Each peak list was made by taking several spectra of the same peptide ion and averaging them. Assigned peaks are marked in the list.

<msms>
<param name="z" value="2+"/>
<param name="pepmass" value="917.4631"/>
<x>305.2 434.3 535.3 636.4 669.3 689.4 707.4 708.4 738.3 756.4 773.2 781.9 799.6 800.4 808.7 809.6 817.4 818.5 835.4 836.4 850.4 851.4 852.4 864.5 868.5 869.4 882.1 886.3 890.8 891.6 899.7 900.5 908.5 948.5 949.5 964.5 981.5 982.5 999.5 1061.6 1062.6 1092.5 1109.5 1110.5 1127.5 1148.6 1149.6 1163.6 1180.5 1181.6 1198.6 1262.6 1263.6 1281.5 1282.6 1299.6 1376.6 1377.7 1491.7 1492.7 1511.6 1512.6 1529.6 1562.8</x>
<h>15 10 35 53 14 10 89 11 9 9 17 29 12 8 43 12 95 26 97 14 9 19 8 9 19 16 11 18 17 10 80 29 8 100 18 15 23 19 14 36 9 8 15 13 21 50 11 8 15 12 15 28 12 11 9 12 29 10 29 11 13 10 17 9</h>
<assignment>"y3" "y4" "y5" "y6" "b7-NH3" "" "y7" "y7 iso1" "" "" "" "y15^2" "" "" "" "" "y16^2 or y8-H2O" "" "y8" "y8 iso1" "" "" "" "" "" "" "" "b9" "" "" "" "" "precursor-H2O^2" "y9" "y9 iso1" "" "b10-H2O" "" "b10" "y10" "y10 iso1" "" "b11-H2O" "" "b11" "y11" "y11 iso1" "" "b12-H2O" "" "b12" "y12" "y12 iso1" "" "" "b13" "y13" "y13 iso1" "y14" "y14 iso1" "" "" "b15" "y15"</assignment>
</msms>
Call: TVAADNNSLLQATTESAK [99%]
Modifications: none
Calculated mass: 1832.9116 Da
Cleavages seen: 13 of 17
Order taken from the database: T1-A3, S16-K18

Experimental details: Sample origin: Schizosaccharomyces pombe. Fragmentation by CID. MS2 resolution: low (0.5 m/z tolerance).